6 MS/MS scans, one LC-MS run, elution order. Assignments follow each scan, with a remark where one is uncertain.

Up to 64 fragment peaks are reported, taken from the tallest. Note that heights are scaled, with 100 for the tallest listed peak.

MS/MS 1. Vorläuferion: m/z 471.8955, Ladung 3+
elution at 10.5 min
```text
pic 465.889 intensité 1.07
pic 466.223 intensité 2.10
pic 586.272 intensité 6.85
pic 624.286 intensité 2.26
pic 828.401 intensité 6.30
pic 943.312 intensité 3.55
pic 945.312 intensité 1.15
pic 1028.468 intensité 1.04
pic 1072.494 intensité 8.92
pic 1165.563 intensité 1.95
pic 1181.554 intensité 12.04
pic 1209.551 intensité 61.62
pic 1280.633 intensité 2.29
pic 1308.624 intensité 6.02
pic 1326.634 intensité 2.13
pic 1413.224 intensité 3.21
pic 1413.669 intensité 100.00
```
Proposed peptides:
#1 RQWDDRGTGHVS (85%)
Modified residues: none
Residues the ladder does not order: R1-D4, D5-G9
Fragment annotation: y8 at 828.401 | b4 at 586.272 | b9 at 1072.494 | b10 at 1209.551 | b11 at 1308.624 | a10 at 1181.554 | a11 at 1280.633 | p-H2O+++ at 465.889 | p-NH3+++ at 466.223 | p at 1413.669

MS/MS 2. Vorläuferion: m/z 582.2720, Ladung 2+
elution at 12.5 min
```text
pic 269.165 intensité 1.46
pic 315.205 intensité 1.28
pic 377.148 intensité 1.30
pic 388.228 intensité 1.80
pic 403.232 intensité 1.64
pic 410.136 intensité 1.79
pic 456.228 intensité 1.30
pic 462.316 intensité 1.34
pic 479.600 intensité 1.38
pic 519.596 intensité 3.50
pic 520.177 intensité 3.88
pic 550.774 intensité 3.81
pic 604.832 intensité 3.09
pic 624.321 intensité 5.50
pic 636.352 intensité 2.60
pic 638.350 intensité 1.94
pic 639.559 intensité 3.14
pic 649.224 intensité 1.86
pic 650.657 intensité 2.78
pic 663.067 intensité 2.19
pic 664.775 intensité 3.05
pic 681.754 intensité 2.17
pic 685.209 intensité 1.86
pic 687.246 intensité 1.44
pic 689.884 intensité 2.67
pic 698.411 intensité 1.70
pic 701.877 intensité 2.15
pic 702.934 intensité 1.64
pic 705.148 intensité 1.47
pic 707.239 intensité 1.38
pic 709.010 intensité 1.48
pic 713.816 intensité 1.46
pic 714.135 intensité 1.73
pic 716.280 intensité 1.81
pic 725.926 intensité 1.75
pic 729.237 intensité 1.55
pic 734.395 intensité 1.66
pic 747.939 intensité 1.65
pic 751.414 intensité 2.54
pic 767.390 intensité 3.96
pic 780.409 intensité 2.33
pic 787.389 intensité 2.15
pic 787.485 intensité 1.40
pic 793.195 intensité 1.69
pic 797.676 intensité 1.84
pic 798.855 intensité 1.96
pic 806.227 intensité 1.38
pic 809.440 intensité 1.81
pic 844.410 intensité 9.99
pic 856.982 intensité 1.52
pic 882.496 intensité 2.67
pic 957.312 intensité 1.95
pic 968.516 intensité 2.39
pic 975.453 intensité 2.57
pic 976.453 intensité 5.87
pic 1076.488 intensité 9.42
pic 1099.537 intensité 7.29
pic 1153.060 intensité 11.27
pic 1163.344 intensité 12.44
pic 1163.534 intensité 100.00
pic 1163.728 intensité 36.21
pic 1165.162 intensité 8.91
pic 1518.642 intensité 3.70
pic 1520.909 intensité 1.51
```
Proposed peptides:
#1 STMGYM[Oxidation]MAKK (75%)
#2 STMGYMM[Oxidation]AKK (10%)
These differ only in where the modification sits.
Fragment annotation for the leading candidate: y5 at 624.321 | y6 at 787.389 | y7 at 844.410 | y8 at 975.453 | y9 at 1076.488 | b4 at 377.148 | b6 at 687.246 | y7-CH4SO at 780.409 | p at 1163.534

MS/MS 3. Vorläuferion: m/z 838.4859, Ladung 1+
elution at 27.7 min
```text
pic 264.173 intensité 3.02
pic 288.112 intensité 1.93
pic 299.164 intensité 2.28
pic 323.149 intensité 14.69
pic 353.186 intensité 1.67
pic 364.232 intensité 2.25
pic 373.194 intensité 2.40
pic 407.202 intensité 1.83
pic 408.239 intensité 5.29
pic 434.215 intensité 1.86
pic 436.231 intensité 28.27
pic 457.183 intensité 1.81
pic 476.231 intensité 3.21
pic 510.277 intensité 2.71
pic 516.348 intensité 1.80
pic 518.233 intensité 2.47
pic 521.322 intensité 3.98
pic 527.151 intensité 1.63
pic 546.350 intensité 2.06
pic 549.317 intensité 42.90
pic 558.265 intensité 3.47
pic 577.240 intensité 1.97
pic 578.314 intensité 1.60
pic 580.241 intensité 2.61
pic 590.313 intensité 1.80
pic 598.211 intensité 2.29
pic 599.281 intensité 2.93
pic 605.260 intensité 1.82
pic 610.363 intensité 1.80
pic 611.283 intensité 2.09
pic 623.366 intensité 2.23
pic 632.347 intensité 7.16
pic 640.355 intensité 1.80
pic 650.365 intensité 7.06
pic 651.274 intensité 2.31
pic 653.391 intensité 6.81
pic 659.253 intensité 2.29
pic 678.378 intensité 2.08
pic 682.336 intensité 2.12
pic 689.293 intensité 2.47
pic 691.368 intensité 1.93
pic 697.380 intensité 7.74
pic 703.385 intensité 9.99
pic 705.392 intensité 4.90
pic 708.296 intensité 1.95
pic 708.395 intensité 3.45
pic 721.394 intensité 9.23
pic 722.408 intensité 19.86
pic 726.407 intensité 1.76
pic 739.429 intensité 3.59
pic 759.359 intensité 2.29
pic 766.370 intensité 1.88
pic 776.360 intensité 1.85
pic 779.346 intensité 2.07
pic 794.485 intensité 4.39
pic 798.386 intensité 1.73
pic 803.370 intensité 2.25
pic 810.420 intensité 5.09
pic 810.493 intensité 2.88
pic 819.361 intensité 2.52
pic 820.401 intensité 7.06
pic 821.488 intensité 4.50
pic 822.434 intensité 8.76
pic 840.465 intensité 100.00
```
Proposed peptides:
#1 GQHLITAV (95%)
Modified residues: none
From protein: Alanyl-tRNA editing protein Aarsd1 (AARSD1, Q9BTE6)
Residues the ladder does not order: G1-Q2
Fragment annotation: y5 at 516.348 | y6 at 653.391 | b3 at 323.149 | b4 at 436.231 | b5 at 549.317 | b6 at 650.365 | b7 at 721.394 | b6-H2O at 632.347 | b7-H2O at 703.385 | a4 at 408.239 | a5 at 521.322 | HLI internal at 364.232

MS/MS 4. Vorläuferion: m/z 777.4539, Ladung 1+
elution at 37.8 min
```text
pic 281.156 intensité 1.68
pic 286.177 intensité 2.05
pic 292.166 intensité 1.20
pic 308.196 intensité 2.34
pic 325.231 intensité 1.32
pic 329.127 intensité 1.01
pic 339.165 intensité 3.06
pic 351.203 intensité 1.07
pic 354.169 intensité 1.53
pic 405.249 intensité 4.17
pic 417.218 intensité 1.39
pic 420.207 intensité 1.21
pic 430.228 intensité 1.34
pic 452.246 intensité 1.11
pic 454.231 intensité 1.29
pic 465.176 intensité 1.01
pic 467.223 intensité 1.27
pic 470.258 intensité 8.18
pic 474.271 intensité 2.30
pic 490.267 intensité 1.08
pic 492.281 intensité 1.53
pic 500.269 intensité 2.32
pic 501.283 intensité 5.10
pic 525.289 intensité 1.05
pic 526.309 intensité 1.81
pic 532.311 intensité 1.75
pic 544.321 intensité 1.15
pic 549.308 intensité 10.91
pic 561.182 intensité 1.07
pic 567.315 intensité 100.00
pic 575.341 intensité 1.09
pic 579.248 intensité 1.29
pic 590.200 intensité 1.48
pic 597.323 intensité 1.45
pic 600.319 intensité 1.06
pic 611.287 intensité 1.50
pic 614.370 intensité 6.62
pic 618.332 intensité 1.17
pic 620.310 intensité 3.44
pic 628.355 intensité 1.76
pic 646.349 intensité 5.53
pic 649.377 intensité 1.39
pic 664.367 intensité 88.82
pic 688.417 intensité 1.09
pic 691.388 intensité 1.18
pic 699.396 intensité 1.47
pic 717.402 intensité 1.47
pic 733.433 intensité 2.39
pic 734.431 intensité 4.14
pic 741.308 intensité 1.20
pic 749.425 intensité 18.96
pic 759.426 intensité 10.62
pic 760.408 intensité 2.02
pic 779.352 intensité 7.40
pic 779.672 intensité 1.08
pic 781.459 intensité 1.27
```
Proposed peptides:
#1 IPPPSGPL (85%)
#2 LPPPSPLG (15%)
Different peptides fit this precursor.
Modified residues: none
From protein: Cathepsin D (CTSD, P07339)
Residues the ladder does not order: none
Fragment annotation for the leading candidate: y3 at 286.177 | y5 at 470.258 | y6 at 567.315 | y7 at 664.367 | b3 at 308.196 | b4 at 405.249 | b5 at 492.281 | b6 at 549.308 | b7 at 646.349 | y5-H2O at 452.246 | b5-H2O at 474.271 | b7-H2O at 628.355 | p-H2O at 759.426 | p-NH3 at 760.408 | PPP internal at 292.166 | PPSG internal at 339.165

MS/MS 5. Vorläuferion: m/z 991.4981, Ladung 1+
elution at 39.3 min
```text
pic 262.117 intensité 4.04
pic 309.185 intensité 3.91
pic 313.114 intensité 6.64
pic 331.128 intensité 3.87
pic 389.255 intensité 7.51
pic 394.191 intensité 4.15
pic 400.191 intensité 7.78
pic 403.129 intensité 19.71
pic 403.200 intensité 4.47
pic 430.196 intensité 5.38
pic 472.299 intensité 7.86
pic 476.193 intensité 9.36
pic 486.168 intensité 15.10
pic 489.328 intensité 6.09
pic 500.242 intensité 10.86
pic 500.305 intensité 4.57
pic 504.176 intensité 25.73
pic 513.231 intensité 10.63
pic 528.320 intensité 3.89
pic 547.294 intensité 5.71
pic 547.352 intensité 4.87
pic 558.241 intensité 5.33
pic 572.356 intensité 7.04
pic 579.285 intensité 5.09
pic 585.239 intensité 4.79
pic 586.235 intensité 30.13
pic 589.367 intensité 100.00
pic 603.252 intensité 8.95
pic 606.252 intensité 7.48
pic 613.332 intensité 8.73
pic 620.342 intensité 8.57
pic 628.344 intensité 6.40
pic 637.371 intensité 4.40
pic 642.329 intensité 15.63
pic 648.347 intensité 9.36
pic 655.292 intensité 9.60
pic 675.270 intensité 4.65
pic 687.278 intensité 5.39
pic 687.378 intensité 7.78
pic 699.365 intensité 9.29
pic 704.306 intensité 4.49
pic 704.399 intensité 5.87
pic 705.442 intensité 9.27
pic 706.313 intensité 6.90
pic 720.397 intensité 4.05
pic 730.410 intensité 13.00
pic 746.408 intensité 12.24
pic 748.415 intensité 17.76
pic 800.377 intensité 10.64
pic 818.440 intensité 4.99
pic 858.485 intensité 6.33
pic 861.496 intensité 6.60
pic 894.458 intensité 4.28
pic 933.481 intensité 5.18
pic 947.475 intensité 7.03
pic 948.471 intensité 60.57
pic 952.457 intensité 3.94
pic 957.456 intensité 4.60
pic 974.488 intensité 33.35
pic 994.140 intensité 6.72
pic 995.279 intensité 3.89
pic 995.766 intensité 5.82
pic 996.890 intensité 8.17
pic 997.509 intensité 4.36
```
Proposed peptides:
#1 [Acetyl]-MNDTVTIR (95%)
Modified residues: acetylation on the N-terminus
From protein: Small ribosomal subunit protein eS24 (RPS24, P62847)
Residues the ladder does not order: I7-R8
Fragment annotation: y3 at 389.255 | y5 at 589.367 | y6 at 704.399 | y7 at 818.440 | b3 at 403.129 | b4 at 504.176 | b5 at 603.252 | b6 at 704.306 | y5-NH3 at 572.356 | y6-NH3 at 687.378 | b4-H2O at 486.168 | b5-H2O at 585.239 | b5-NH3 at 586.235 | b6-NH3 at 687.278 | b7-NH3 at 800.377 | p-NH3 at 974.488 | NDT-H2O internal at 313.114 | NDT internal at 331.128 | NDTV internal at 430.196

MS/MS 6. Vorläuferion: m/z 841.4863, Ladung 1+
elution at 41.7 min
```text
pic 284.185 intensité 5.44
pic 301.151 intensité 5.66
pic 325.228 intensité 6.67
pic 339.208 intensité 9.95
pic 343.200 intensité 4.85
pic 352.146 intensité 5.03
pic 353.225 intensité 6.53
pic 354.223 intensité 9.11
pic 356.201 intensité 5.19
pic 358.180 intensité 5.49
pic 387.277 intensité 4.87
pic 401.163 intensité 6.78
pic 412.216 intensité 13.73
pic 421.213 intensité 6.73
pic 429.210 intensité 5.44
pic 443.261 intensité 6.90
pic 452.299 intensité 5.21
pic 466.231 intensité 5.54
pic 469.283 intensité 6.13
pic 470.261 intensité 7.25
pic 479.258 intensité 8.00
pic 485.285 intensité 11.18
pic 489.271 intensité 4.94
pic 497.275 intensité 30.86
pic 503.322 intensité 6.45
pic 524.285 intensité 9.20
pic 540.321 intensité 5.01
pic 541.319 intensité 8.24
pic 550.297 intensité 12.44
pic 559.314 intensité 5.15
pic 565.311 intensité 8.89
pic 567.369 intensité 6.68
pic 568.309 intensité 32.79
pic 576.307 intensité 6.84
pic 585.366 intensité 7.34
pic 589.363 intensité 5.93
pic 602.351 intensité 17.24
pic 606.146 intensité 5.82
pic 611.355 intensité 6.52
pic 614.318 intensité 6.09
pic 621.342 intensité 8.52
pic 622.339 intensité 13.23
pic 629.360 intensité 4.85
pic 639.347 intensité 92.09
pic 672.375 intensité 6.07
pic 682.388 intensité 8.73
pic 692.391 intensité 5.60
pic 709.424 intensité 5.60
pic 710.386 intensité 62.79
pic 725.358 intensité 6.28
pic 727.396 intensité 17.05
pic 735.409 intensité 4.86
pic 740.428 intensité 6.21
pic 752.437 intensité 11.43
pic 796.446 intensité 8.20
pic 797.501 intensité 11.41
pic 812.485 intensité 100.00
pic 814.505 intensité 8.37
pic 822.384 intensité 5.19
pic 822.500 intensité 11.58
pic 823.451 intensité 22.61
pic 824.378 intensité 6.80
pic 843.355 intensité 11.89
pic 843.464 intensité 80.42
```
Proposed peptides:
#1 APALGSAAAL (95%)
Modified residues: none
From protein: von Willebrand factor A domain-containing protein 1 (VWA1, Q6PCB0)
Residues the ladder does not order: A1-A3, G5-S6
Fragment annotation: y6 at 489.271 | y7 at 602.351 | b4 at 353.225 | b6 at 497.275 | b7 at 568.309 | b8 at 639.347 | b9 at 710.386 | y9-H2O at 752.437 | b6-H2O at 479.258 | b7-H2O at 550.297 | b8-H2O at 621.342 | b9-H2O at 692.391 | a4 at 325.228 | a6 at 469.283 | a7 at 540.321 | a8 at 611.355 | a9 at 682.388 | SAAA internal at 301.151 | PALG internal at 339.208

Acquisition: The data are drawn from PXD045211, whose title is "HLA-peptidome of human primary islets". Sample origin: Homo sapiens. Recorded for this sample: material: pancreatic islets; clinical group: non-diabetic donor; treatment: none (untreated); extract: HLA class I-bound peptides (W6/32 immunoprecipitation). Note that the peptides were measured with no protease digestion. Which instrument? timsTOF SCP.